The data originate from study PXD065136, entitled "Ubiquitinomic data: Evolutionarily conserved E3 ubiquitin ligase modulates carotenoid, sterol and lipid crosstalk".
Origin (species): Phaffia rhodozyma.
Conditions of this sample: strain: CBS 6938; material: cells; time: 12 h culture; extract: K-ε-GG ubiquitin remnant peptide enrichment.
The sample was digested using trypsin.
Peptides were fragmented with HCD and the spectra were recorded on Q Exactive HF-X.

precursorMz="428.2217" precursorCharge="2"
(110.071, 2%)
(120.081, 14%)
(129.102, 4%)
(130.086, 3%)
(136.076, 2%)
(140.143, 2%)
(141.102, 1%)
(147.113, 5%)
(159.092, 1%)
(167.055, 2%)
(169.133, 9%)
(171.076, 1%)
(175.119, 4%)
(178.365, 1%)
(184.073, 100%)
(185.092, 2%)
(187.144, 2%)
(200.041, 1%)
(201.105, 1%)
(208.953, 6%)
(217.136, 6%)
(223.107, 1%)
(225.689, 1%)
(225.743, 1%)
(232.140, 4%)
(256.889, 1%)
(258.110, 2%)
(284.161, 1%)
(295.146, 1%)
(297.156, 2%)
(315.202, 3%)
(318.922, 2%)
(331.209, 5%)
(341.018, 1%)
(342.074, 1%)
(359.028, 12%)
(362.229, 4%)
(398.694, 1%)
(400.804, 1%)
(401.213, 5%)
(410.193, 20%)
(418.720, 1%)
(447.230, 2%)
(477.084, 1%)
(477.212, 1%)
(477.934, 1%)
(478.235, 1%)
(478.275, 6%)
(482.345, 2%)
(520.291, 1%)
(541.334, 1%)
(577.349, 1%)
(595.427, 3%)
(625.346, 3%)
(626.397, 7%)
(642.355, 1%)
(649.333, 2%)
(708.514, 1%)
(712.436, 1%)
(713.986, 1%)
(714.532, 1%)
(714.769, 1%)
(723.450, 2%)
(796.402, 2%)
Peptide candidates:
  ETFFVGR	probable, 90%
Modifications: none
Molecular formula: C40H58N10O11
Calculated mass: 854.4287 Da
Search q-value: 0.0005
Organism: Phaffia rhodozyma
Peak assignments:
120.081 Imm-F
175.119 y1
232.140 y2
331.209 y3
478.275 y4
625.346 y5